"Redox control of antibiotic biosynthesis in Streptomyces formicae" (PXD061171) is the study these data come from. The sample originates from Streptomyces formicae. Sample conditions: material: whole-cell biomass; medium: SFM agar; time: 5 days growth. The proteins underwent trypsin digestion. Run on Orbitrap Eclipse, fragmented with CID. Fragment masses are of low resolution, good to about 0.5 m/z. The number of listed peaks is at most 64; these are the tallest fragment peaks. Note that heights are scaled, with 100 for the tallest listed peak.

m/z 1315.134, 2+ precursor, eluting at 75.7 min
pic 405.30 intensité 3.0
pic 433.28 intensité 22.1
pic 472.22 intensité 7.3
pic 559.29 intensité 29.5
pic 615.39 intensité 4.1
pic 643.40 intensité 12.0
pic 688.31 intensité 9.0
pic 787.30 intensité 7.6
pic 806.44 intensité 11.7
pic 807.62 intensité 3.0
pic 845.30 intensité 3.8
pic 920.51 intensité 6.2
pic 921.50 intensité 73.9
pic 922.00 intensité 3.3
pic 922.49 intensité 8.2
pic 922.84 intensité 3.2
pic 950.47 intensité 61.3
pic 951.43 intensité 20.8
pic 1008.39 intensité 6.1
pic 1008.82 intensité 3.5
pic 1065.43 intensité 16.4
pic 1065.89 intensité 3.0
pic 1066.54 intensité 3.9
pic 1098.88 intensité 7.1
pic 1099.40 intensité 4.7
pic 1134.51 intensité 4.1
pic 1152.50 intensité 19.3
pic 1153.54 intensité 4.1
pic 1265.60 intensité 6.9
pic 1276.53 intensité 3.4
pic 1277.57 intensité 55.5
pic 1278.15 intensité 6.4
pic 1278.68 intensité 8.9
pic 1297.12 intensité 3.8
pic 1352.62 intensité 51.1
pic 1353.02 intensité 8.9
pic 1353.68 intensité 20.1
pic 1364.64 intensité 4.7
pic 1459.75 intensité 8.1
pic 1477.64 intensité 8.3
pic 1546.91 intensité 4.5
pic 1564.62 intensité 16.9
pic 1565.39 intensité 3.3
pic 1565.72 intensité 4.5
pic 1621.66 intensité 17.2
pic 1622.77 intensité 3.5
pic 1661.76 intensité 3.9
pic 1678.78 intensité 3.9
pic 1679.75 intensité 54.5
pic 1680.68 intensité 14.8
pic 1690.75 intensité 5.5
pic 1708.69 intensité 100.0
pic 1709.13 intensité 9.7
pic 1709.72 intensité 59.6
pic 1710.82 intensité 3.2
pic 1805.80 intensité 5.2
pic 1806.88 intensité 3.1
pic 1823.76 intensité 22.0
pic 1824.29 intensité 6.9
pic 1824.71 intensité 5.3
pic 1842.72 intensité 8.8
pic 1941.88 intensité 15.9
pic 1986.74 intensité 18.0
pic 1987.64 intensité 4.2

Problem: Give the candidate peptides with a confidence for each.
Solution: (+304.21)-GAPLYDSGPDSLSDYVESPEAR 99%

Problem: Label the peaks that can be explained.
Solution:
- y4, 472.22
- y5, 559.29
- y6, 688.31
- y7, 787.30
- y8, 950.47
- y10, 1152.50
- y11, 1265.60
- y12, 1352.62
- y14, 1564.62
- y15, 1621.66
- y16, 1708.69
- y17, 1823.76
- y18, 1986.74
- y20 2+, 1098.88
- b2, 433.28
- b4, 643.40
- b5, 806.44
- b6, 921.50
- b7, 1008.39
- b10, 1277.57
- b11, 1364.64
- b12, 1477.64
- b14, 1679.75
- b15, 1842.72
- b16, 1941.88
- y16-H2O, 1690.75
- y17-H2O, 1805.80
- b12-H2O, 1459.75
- b14-H2O, 1661.76
- a2, 405.30
- a4, 615.39
- y9 or b8, 1065.43
- b5 isotope, 807.62
- y8 isotope, 951.43
- y10 isotope, 1153.54
- y15 isotope, 1622.77
- b14 isotope, 1680.68
- y17-H2O isotope, 1806.88
- y18 isotope, 1987.64

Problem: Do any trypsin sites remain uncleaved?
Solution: None present.

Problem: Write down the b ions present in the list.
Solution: b2, b4, b5, b6, b7, b10, b11, b12, b14, b15 and b16.

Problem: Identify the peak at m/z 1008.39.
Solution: The ion observed at m/z 1008.39 is b7. It represents the first 7 residues (GAPLYDS), charge 1+.

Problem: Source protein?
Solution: Xaa-Pro dipeptidyl-peptidase C-terminal domain-containing protein (KY5_7108, A0A291QKT7), residues 250 to 271.